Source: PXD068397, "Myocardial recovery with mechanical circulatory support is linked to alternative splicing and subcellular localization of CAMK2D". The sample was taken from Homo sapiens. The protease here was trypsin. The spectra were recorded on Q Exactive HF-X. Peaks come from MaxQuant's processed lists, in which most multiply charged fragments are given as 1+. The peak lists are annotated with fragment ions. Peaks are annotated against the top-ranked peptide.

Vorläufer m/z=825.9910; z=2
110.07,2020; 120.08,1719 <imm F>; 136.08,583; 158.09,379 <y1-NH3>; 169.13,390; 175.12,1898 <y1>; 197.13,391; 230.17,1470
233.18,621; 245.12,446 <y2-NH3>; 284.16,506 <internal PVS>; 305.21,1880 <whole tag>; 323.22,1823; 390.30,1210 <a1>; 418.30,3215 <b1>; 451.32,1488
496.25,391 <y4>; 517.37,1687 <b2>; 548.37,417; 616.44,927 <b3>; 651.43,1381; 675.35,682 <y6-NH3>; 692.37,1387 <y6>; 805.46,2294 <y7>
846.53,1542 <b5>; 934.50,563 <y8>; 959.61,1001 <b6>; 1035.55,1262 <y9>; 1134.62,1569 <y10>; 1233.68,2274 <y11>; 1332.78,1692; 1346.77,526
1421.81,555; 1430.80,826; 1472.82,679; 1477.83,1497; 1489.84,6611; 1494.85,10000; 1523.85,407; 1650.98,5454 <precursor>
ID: [TMTpro]-LVVTELPVSFSR, 99%
Mods: a TMTpro tag on the N-terminus; Chemical formula: C70[13C]7H128N16[15N]2O21; Monoisotopic mass: 1649.9677 Da; Backbone bonds with an ion: 8 of 11; Protein: Obscurin (OBSCN, Q5VST9); Location: 2159-2170; Protein's organism: Homo sapiens; Precursor neutral mass: 1649.967 Da; Residues whose order the peaks leave open: P7-V8, S9-S11